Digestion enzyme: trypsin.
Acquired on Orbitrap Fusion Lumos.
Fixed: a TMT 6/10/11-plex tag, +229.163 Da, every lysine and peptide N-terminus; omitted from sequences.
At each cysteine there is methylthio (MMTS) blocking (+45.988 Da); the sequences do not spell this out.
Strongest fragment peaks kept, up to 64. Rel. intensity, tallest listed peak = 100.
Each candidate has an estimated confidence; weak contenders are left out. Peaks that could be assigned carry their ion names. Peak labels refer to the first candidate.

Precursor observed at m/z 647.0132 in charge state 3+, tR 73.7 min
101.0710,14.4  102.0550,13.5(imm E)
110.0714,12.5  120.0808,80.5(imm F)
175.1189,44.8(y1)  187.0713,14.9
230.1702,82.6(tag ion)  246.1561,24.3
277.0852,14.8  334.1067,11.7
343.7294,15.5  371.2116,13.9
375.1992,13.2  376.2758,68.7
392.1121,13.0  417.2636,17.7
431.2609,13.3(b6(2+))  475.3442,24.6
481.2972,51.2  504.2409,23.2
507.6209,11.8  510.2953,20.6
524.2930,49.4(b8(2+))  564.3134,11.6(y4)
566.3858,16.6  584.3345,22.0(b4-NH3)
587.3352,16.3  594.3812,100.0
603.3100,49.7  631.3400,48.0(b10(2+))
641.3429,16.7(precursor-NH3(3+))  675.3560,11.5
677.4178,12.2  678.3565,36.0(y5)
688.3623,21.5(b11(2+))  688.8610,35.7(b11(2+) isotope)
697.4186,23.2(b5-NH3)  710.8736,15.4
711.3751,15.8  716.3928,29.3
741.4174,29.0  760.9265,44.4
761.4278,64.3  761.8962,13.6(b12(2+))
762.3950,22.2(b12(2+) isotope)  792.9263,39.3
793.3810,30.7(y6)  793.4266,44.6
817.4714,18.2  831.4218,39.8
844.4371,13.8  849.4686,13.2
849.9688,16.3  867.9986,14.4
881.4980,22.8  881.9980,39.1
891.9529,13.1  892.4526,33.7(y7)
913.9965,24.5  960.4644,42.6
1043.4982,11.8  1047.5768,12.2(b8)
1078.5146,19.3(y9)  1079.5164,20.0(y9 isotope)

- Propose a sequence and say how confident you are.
  RTGGLFGQ[+0.9840]VDNFLER - 98%

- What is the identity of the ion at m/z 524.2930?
  For m/z 524.2930, the assignment is b8(2+): the first 8 residues (RTGGLFGQ), charge 2+.

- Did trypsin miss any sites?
  1, namely after R1.

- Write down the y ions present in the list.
  y1, y4, y5, y6, y7 and y9.